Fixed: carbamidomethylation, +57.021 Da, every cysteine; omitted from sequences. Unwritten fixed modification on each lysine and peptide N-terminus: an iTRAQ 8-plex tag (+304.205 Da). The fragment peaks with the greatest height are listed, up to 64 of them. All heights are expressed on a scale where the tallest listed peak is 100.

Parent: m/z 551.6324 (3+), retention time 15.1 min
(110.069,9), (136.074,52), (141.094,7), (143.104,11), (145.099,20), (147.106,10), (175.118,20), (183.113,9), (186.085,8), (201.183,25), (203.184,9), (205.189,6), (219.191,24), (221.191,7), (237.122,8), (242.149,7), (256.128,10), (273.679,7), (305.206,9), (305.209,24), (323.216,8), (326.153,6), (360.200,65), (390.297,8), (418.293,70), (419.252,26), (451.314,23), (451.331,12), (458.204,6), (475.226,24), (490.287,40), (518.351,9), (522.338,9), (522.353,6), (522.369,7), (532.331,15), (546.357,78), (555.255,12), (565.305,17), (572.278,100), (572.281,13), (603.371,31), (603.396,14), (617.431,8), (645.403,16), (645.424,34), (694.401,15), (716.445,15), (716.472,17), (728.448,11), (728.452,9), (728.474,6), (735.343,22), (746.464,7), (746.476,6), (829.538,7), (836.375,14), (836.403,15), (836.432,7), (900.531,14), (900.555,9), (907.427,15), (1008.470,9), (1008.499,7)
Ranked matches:
1) LQVTATYPDGQR	0.99
Modified residues: only the fixed ones | Matched intensity: 49% | Bond coverage: 10 of 11 | Neutral mass: 1651.875 Da | Termini: one end was not made by the enzyme
Labelled peaks:
136.074 immonium Y
175.118 y1
360.200 y3
390.297 a1
418.293 b1
458.204 y4-NH3
475.226 y4
546.357 b2
555.255 y5-NH3
572.278 y5
617.431 a3
645.424 b3
728.452 b4-H2O
735.343 y6
746.476 b4
836.403 y7
900.555 b6-H2O
907.427 y8
1008.470 y9

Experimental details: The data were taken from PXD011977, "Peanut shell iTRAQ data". Sample organism: Arachis hypogaea. The sample: run type: fraction series; material: shell; extract: high-pH reversed-phase peptide fraction; itraq channels: mixed treatment conditions. The sample was digested using trypsin. Acquisition was done on TripleTOF 5600.